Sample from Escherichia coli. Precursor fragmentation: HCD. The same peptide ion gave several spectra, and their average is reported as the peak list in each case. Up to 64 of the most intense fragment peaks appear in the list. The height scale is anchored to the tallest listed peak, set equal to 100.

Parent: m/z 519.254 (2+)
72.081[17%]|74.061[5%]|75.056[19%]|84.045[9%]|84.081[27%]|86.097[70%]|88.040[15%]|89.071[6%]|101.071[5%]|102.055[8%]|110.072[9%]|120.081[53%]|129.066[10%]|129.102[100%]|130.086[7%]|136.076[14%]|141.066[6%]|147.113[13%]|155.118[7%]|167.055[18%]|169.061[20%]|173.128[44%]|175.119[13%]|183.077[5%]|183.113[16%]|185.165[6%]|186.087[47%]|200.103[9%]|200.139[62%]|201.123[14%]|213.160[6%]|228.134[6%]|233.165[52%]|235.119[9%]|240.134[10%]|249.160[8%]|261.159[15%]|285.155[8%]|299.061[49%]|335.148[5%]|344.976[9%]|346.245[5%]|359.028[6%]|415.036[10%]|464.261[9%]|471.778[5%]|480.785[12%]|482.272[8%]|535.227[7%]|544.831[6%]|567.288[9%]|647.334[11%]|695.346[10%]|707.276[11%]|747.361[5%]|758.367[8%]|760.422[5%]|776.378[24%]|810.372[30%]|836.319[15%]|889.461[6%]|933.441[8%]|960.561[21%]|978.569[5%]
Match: NLN(+0.98)QYQTR (99%)
Source protein: Outer-membrane lipoprotein LolB (lolB, P61320); Position in protein: 48-55; Stretches of unproven order: N1-L2, Y5-T7
Peak assignments:
y1	175.119
y4	567.288
y5	695.346
y6	810.372
b2	228.134
a2	200.139
T immonium	74.061
Q-NH3 immonium	84.045
L/I immonium	86.097
Q immonium	101.071
Y immonium	136.076